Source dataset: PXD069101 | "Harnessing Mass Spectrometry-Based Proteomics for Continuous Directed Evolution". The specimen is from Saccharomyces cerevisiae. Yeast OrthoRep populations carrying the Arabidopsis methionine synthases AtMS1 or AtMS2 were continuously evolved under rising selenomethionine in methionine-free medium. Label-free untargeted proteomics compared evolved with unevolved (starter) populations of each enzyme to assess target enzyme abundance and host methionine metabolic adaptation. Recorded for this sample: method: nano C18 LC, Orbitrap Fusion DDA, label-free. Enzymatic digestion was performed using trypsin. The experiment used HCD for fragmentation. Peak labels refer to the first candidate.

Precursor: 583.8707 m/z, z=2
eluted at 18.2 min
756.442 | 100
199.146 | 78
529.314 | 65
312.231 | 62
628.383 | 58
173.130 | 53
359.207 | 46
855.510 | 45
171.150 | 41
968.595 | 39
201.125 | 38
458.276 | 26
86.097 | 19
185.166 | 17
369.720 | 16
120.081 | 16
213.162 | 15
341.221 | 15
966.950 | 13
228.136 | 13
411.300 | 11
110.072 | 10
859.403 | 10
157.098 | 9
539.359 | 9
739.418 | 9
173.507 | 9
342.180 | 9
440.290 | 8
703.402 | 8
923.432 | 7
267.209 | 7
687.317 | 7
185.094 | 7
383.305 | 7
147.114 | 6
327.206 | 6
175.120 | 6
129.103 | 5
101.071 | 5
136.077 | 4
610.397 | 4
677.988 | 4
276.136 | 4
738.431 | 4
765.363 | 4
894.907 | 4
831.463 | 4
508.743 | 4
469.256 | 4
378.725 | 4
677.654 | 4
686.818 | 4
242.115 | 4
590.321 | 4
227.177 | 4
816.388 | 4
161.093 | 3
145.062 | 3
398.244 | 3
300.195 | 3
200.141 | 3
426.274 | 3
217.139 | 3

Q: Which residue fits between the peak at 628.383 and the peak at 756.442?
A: The gap is 128.059, which matches glutamine (Q), residue mass 128.059.

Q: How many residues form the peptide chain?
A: It has 11 residues.

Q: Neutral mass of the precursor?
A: Neutral mass = 2 × (m/z − 1.00728) = 1165.727 Da.

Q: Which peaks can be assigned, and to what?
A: 175.12: y1 | 359.21: y3 | 458.28: y4 | 529.31: y5 | 628.38: y6 | 756.44: y7 | 378.73: y7^2+ | 855.51: y8 | 968.60: y9 | 199.15: b2 | 312.23: b3 | 411.30: b4 | 539.36: b5 | 342.18: y3-NH3 | 738.43: y7-H2O | 739.42: y7-NH3 | 369.72: y7-H2O^2+ | 171.15: a2 | 383.31: a4 | 157.10: int PS-CO | 185.09: int PS | 185.17: int VL-CO | 200.14: int VQ-CO | 213.16: int VL | 228.14: int VQ | 327.21: int VQV | 341.22: int LVQ | 398.24: int VQVA | 440.29: int VLVQ | 86.10: Imm-L/I | 101.07: Imm-Q

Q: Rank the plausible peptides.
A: {"VVLVQVAVPSR": "99%"}

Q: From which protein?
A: Alpha,alpha-trehalose-phosphate synthase [UDP-forming] 56 kDa subunit (TPS1, Q00764), residues 321 to 331.

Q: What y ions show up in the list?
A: y1, y3, y4, y5, y6, y7, y8 and y9.

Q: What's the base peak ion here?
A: That peak, m/z 756.442, is y7: the last 7 residues (QVAVPSR), charge 1+.